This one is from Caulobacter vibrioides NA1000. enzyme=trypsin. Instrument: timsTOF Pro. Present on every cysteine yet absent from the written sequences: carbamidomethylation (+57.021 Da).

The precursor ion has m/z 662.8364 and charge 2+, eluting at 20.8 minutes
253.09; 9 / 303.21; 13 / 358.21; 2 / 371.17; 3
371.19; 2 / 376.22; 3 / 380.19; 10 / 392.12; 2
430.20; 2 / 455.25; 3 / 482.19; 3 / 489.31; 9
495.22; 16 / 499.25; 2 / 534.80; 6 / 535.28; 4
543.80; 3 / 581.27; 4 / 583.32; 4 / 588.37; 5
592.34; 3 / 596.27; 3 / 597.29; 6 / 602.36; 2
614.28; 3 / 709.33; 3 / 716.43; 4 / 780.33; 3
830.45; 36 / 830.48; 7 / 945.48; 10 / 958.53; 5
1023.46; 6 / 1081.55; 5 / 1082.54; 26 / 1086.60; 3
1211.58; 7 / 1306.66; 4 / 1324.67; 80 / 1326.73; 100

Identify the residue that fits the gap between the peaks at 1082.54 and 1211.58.
Between the peaks lies a gap of 129.04, matching glutamate (E), for which the residue mass is 129.04.

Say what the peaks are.
303.21 (y2) | 602.36 (y5) | 830.45 (y7) | 945.48 (y8) | 1082.54 (y9) | 1211.58 (y10) | 380.19 (b3) | 495.22 (b4) | 597.29 (y10-H2O²⁺) | 1324.67 (precursor)

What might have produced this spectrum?
LEHDPMALDKR, high, 99%

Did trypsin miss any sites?
The enzyme failed to cut after K10, giving a count of 1.

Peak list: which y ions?
y2, y5, y7, y8, y9 and y10.

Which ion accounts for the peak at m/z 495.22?
What appears at m/z 495.22 is b4, namely the first 4 residues (LEHD), charge 1+.

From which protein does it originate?
Small ribosomal subunit protein uS3 (rpsC, B8H4E0), residues 208 to 218.